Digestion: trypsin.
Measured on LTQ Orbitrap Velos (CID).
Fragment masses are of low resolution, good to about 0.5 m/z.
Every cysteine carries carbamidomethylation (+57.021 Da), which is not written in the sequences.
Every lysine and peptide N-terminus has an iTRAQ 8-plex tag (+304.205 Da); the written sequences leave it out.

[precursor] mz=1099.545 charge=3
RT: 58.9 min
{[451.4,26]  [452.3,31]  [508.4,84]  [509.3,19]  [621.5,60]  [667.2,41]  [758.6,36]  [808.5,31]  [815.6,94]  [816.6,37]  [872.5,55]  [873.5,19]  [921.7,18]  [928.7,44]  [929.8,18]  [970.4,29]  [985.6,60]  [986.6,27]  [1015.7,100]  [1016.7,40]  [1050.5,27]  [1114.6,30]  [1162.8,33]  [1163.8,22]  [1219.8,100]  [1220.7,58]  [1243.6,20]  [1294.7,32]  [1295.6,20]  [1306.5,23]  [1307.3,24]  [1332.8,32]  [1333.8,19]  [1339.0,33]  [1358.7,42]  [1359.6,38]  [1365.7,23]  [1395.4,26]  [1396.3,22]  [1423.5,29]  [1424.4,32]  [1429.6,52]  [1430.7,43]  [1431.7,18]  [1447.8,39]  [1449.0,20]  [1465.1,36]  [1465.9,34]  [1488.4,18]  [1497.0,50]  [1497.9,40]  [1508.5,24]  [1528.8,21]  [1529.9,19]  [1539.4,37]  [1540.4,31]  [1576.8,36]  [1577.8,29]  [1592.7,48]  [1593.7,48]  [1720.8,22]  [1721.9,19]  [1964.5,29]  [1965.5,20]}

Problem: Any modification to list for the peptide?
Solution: Yes, record oxidation on M1.

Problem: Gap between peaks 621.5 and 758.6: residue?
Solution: The spacing of 137.1 matches histidine (H), whose residue mass is 137.1.

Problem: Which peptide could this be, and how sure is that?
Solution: M[+15.9949]SFGEIEEDAYQEDLGFSLGHLGK
Reliability: 0.99
Other contenders: none found

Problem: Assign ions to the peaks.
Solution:
- 1015.7: y7
- 1219.8: y9
- 815.6: y5
- 508.4: y2
- 985.6: b6
- 621.5: y3
- 1220.7: y9 isotope
- 872.5: b5
- 1429.6: b10
- 1592.7: b11
- 1593.7: b11 isotope
- 928.7: y6
- 1430.7: b10 isotope
- 1358.7: b9
- 667.2: y10++
- 1016.7: y7 isotope
- 1447.8: y11
- 1359.6: b9 isotope
- 816.6: y5 isotope
- 758.6: y4
- 1576.8: y12
- 1162.8: y8
- 1339.0: b21++
- 1332.8: y10
- 452.3: b1
- 1114.6: b7
- 1423.5: y23++ or b23++
- 970.4: y15++
- 1577.8: y12 isotope
- 986.6: b6 isotope
- 451.4: y1
- 1395.4: b22++
- 1306.5: y21++
- 1720.8: b12
- 1163.8: y8 isotope
- 1449.0: y11 isotope
- 1243.6: b8
- 1721.9: b12 isotope
- 1333.8: y10 isotope
- 873.5: b5 isotope
- 509.3: y2 isotope
- 929.8: y6 isotope